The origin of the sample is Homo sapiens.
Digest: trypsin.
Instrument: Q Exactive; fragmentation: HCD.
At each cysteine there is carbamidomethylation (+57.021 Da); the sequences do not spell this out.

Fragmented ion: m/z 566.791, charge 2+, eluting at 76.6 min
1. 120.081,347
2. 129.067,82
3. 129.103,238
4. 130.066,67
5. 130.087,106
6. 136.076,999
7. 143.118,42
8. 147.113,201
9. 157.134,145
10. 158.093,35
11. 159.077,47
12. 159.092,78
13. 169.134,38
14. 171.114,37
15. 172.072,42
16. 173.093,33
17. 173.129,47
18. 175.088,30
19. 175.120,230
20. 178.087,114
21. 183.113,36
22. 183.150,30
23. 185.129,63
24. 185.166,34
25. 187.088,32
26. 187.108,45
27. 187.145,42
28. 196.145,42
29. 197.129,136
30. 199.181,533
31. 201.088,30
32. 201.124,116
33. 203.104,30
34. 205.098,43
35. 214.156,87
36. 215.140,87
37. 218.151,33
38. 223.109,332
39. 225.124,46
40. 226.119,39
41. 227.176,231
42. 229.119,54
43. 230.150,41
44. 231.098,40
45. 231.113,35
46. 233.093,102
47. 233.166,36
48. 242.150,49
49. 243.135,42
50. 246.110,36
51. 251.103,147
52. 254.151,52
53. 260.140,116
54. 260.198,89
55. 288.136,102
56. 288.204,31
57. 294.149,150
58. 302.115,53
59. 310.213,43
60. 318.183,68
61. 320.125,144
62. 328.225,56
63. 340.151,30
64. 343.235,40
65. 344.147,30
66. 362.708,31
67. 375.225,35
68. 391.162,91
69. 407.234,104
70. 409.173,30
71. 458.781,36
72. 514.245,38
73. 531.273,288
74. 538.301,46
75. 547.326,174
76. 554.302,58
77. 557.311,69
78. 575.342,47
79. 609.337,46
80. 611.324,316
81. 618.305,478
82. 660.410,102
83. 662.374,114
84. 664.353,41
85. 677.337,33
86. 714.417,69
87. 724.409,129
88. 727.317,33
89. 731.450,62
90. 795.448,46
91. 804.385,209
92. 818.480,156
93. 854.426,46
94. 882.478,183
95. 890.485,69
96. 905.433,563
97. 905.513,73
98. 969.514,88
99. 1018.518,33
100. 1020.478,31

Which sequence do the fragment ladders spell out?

A neutral mass of 1131.567 Da follows from the precursor at m/z 566.791 with charge 2+.

y ladder, read from the C-terminal end, beginning with water plus a proton (19.018):
y1 147.113: +128.095 = K
y2 294.149: +147.036 = M(+15.99)
y3 407.234: +113.085 = L/I
y4 554.302: +147.068 = F
y5 611.324: +57.022 = G
y6 724.409: +113.085 = L/I
y7 795.448: +71.039 = A
y8 882.478: +87.030 = S
y9 969.514: +87.036 = S
End of the y ladder to MH+: 163.06 = Y

Beginning at a proton (1.007), read the b ions from the N-terminus:
b2 251.103: +250.096 = a mass that would fit S + Y
b4 409.173: +158.070 = a mass that would fit A + S, or G + T

Match: YSSAIGFLM(+15.99)K, calculated mass 1131.563 Da. These steps cannot tell L from I.

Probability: 99%
Annotation: imm(Y) (136.076); imm(F) (120.081); a2 (223.109); y5 (611.324); y1-H2O (129.103); y1 (147.113); y8 (882.478); y5-CH4SO (547.326); y8-CH4SO (818.480); y2 (294.149); b2 (251.103); b3-H2O (320.125); y6 (724.409); y1-NH3 (130.087); y3 (407.234); b2-H2O (233.093); y6-CH4SO (660.410); b4-H2O (391.162); y9 (969.514); y9-CH4SO (905.513); internal IGF (318.183); y7-CH4SO (731.450); y4 (554.302); internal AIG (242.150); y7 (795.448); y2-CH4SO (230.150); y3-CH4SO (343.235); internal SSA (246.110); y6 2+ (362.708); b4 (409.173)